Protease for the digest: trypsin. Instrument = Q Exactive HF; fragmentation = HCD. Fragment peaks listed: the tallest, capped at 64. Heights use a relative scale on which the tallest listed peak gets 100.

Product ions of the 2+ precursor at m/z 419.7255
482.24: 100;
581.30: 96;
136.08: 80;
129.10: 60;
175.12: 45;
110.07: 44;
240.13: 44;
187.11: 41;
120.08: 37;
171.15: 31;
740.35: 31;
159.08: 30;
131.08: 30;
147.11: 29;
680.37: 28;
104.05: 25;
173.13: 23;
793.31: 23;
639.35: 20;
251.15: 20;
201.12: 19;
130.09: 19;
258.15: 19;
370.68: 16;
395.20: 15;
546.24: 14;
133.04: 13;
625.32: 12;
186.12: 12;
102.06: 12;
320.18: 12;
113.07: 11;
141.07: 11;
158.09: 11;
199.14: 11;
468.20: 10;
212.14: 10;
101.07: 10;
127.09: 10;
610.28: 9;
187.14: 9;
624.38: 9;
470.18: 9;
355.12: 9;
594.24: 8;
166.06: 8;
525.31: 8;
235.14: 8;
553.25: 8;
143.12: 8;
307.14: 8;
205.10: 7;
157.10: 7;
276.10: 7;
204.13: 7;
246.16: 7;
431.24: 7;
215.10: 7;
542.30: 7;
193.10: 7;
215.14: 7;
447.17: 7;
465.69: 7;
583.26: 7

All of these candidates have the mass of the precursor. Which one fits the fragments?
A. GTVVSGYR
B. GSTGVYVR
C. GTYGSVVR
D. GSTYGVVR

Selected: A, GTVVSGYR.

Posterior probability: 99%
Ion assignments: {"y4": 482.24, "y5": 581.30, "imm(Y)": 136.08, "y1": 175.12, "b3-H2O": 240.13, "b2": 159.08, "a2": 131.08, "y6": 680.37, "b3": 258.15, "y3": 395.20, "b2-H2O": 141.07, "y1-NH3": 158.09}